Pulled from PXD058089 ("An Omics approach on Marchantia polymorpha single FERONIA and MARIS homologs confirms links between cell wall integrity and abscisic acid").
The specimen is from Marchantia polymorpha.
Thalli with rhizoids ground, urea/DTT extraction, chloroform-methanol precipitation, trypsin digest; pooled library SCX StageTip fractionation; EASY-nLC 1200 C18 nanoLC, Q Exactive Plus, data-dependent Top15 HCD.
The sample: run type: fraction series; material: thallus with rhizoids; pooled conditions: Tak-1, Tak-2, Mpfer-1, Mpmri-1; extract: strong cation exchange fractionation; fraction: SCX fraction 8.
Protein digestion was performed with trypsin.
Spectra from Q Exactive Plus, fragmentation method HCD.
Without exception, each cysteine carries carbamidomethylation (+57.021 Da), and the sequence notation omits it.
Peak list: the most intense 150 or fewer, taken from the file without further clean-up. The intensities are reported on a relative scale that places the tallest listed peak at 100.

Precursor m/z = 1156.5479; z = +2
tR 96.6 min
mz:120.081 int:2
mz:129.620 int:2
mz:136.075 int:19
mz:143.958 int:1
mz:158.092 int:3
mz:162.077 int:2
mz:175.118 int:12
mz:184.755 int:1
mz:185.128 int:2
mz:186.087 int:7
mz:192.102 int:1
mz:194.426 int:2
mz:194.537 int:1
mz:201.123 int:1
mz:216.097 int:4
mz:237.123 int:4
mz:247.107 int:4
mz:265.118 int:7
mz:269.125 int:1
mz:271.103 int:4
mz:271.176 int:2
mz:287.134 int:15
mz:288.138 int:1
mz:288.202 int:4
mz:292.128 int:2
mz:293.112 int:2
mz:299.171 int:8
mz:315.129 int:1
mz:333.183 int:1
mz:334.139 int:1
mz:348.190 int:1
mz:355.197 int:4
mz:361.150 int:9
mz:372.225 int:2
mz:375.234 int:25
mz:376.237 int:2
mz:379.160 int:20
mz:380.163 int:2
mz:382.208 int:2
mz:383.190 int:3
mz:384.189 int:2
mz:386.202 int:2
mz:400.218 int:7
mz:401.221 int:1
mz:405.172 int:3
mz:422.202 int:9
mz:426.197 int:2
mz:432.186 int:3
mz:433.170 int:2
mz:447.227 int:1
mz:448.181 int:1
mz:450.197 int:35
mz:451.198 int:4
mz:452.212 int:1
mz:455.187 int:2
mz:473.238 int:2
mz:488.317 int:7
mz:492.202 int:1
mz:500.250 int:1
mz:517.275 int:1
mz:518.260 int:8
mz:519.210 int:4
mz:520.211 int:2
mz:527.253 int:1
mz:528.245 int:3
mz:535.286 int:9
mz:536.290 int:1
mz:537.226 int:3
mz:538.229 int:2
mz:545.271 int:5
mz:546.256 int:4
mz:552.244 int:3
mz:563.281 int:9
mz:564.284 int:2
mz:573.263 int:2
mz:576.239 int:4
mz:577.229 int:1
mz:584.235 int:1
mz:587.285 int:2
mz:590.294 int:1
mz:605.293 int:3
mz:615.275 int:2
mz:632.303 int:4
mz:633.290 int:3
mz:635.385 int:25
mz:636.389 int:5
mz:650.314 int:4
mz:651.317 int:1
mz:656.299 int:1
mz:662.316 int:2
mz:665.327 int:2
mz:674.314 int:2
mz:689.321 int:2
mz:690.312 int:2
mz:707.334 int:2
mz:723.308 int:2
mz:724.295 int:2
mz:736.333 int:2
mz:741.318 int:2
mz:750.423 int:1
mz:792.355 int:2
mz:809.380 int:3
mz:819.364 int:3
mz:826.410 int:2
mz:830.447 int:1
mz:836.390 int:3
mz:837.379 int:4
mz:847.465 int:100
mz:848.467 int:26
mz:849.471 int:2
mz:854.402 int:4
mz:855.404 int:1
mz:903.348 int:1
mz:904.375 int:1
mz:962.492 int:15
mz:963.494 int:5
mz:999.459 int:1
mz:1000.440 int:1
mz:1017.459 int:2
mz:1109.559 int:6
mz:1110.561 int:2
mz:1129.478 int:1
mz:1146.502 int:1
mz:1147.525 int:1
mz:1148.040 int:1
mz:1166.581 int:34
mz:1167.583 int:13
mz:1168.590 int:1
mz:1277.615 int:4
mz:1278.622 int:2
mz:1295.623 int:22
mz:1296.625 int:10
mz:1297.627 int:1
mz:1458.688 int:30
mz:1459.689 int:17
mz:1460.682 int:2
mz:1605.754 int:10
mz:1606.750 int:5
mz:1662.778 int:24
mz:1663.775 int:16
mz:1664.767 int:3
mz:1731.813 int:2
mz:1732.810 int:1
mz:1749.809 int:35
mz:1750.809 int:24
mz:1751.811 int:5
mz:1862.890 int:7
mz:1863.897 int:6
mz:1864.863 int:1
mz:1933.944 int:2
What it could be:
* YTNALSGFYEGFDPDFISIR (0.99)
Mods: none | Calculated monoisotopic mass: 2311.0797 Da | Error: +0.7 ppm | Matched intensity: 86% | Backbone bonds with an ion: 17 of 19 | Neutral mass: 2311.081 Da | Order taken from the database: Y1-T2, P14-D15
Annotated peaks: y7 847.47, y15 1749.81, b4 450.20, y10 1166.58, y12 1458.69, y7 iso1 848.47, y3 375.23, y5 635.39, y15 iso1 1750.81, y14 1662.78, y11 1295.62, b3 379.16, immonium Y 136.08, y12 iso1 1459.69, y14 iso1 1663.78, y8 962.49, TNA internal 287.13, y10 iso1 1167.58, y1 175.12, y11 iso1 1296.63, y13 1605.75, a4 422.20, b3-H2O 361.15, b5 563.28, a5 535.29, NAL internal 299.17, y16 1862.89, y4 488.32, b2 265.12, NA internal 186.09, TNAL internal 400.22, y9 1109.56, y16 iso1 1863.90, y13 iso1 1606.75, y5 iso1 636.39, b5-H2O 545.27, y8 iso1 963.49, y15 iso2 1751.81, b4 iso1 451.20, b2-H2O 247.11, b8 854.40, y2 288.20, b8-NH3 837.38, b5-NH3 546.26, a2 237.12, b6 650.31, TN internal 216.10, b6-H2O 632.30, y11-H2O 1277.62, b4-H2O 432.19, b8-H2O 836.39, y1-NH3 158.09, y14 iso2 1664.77, b6-NH3 633.29, y12 iso2 1460.68, y3 iso1 376.24, b7-NH3 690.31, NALS internal 386.20, y7 iso2 849.47, b9 1017.46, SGF internal 292.13, b3 iso1 380.16, y9 iso1 1110.56, b7 707.33, immonium F 120.08, b5 iso1 564.28, y2-NH3 271.18, b7-H2O 689.32, a8 826.41, b4-NH3 433.17, y17 1933.94, YE internal 293.11, y11-H2O iso1 1278.62, PDFI internal 473.24, AL internal 185.13, b8 iso1 855.40, b10 1146.50, a5 iso1 536.29, b9-H2O 999.46, b9-NH3 1000.44, b10-NH3 1129.48, TNAL internal iso1 401.22, LS internal 201.12, y10 iso2 1168.59, EGF internal 334.14, b6 iso1 651.32, TNA internal iso1 288.14, y11 iso2 1297.63, FIS internal 348.19, TNA-H2O internal 269.13